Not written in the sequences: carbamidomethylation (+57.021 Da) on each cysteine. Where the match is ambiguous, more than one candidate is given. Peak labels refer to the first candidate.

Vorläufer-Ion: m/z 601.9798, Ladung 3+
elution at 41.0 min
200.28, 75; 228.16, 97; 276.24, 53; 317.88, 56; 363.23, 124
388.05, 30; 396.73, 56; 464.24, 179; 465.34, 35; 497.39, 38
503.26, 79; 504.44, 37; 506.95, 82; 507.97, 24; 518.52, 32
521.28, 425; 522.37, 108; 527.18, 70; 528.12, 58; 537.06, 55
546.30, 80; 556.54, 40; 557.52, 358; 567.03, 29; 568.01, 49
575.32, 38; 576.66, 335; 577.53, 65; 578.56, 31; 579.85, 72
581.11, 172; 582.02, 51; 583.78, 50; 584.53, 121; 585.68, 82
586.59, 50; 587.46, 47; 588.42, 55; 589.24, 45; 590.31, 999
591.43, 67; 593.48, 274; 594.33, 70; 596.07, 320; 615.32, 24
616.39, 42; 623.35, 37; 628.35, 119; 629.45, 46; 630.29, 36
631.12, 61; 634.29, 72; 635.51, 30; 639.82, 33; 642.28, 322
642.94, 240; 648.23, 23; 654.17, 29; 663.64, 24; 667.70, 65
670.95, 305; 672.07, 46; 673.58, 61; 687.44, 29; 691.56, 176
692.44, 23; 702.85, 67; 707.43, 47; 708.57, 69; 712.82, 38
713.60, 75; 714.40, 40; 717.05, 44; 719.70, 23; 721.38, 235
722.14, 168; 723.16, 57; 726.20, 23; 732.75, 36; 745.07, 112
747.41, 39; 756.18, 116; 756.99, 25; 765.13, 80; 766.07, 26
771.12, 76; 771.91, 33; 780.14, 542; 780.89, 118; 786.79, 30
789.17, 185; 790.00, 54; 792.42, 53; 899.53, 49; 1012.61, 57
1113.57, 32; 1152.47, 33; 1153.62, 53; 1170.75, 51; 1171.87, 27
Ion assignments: 276.24 (y2) | 363.23 (y3) | 464.24 (y4) | 521.28 (y5) | 634.29 (y6) | 691.56 (y7) | 792.42 (y8) | 396.73 (y8^2+) | 546.30 (y11^2+) | 789.17 (y15^2+) | 228.16 (b2) | 899.53 (b8) | 1012.61 (b9) | 506.95 (b9^2+) | 1113.57 (b10) | 557.52 (b10^2+) | 642.28 (b12^2+) | 670.95 (b13^2+) | 721.38 (b14^2+) | 765.13 (b15^2+) | 503.26 (y5-H2O) | 616.39 (y6-H2O) | 780.14 (y15-H2O^2+) | 576.66 (b11-H2O^2+) | 756.18 (b15-H2O^2+) | 596.07 (precursor-H2O^3+) | 465.34 (y4 isotope) | 522.37 (y5 isotope) | 692.44 (y7 isotope)
Peptide: NLDALWDALTGIGTSTR
P(correct): 0.99
PTMs: none
Monoisotopic mass: 1802.9163 Da
Mass error: +0.7 ppm
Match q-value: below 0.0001
Taxon: Eubacterium limosum
Precursor neutral mass: 1802.918 Da
Order not fixed by the main ion series: N1-L2, D3-W6, D7-A8, T16-R17

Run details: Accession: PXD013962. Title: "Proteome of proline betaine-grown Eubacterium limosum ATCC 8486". This sample is of Eubacterium limosum origin. Conditions of this sample: strain: ATCC 8486; material: cells; medium: defined medium with 50 mM proline betaine; treatment: growth substrate proline betaine. Peptides were produced with trypsin as the protease. These spectra were measured on Orbitrap Fusion. Low-resolution MS/MS; allow 0.5 m/z on fragment masses.